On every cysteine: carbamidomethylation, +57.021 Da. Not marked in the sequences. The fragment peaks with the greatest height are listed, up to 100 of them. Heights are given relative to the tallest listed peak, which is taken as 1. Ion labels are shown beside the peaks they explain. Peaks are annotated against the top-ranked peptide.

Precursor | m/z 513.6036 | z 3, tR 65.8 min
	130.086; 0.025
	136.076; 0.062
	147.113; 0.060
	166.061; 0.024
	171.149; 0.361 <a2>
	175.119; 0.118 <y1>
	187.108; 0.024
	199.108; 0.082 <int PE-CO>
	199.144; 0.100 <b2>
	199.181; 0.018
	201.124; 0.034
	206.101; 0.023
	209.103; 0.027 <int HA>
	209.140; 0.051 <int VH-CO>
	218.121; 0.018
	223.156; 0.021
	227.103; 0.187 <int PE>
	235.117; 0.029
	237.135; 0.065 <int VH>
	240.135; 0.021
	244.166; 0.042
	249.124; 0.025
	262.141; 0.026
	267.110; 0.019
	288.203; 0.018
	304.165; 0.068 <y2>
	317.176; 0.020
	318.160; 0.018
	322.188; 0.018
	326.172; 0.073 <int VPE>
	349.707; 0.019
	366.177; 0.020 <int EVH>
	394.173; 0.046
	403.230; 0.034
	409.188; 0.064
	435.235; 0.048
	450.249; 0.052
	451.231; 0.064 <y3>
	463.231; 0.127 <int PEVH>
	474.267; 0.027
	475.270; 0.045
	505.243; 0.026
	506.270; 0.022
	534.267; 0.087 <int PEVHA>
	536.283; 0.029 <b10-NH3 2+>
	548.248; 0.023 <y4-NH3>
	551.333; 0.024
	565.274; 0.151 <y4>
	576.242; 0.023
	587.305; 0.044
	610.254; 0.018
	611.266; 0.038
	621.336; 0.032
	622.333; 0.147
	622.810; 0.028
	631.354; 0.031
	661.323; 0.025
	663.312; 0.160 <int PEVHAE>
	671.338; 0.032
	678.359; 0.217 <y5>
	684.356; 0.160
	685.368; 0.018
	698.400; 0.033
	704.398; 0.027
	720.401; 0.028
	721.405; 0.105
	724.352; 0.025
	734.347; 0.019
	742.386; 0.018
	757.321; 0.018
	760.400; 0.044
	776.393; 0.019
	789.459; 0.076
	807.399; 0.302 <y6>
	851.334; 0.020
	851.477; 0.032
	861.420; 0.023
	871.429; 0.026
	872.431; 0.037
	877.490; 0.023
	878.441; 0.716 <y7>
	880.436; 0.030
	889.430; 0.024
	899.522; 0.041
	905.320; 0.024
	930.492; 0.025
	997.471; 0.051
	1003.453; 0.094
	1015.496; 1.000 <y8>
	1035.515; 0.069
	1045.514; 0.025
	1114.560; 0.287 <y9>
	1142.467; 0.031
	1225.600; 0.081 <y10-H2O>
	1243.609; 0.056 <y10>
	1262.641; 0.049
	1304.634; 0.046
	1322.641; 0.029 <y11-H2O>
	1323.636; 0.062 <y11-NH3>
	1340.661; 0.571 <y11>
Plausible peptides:
  VVPEVHAELNFER: very strong
Modifications: none; Chemical formula: C69H107N19O21; Precursor error: +0.1 ppm; Backbone bonds with an ion: 11 of 12; From protein: Kinesin motor domain-containing protein (g.34699, A0A1B6G7M4); Protein positions: 338-350; Residues the ladder does not order: none
Likely co-fragmented peptide: FGVVFAGAQK (2+, m/z 512.28): 147.11 = y1; 403.23 = y4; 474.27 = y5; 621.34 = b6; 720.40 = y7

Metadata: Experimental condition: organism: Cuerna striata; material: spermatostyles (pooled from several males); extract: SDS-PAGE gel slice, in-gel tryptic digest; fraction: gel slice 3. Digested with trypsin. Acquisition was done on Orbitrap Fusion Lumos.